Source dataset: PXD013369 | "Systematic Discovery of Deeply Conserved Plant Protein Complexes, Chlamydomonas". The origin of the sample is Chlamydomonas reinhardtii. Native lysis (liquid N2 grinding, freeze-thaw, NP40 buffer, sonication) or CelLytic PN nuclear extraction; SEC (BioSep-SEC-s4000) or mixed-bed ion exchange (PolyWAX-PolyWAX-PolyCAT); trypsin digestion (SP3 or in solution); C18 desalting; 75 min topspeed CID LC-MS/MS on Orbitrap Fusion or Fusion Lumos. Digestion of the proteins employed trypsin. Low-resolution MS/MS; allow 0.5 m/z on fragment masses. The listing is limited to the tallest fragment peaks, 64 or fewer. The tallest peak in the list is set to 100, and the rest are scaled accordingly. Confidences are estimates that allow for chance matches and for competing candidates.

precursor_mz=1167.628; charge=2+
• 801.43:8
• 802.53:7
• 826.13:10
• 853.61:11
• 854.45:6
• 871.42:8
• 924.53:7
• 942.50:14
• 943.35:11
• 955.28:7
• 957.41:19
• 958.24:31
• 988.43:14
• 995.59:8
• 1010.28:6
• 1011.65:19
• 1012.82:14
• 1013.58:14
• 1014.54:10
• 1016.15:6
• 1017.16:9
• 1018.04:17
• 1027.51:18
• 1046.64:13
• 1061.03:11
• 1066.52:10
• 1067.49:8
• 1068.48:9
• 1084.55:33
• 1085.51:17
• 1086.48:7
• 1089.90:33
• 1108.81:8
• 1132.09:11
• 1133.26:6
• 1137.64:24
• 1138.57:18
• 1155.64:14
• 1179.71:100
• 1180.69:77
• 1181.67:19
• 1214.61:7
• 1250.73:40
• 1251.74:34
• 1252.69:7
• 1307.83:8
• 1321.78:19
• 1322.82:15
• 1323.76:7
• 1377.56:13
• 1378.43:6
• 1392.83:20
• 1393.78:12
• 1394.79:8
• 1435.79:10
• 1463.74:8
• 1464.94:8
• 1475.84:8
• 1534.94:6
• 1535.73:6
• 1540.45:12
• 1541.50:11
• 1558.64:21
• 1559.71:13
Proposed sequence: ASQGATAAAAAAAAAPAPVATVAGLQR, fairly confident, 90%
Modifications: none
Elemental formula: C99H168N32O33
Cleavages seen: 8 of 26
Taxon: Chlamydomonas reinhardtii
Residues the ladder does not order: A1-A10, P18-R27
Peak identities: y10 at 1011.65; y12 at 1179.71; y13 at 1250.73; y14 at 1321.78; y15 at 1392.83; y16 at 1463.74; y17 at 1534.94; b11 at 871.42; b12 at 942.50; b13 at 1013.58; b14 at 1084.55; b15 at 1155.64; b16 at 1252.69; b12-H2O at 924.53; b13-H2O at 995.59; b14-H2O at 1066.52; b15-H2O at 1137.64; y10 iso1 at 1012.82; b13 iso1 at 1014.54; b14 iso1 at 1085.51; y12 iso1 at 1180.69; y13 iso1 at 1251.74; y14 iso1 at 1322.82; y15 iso1 at 1393.78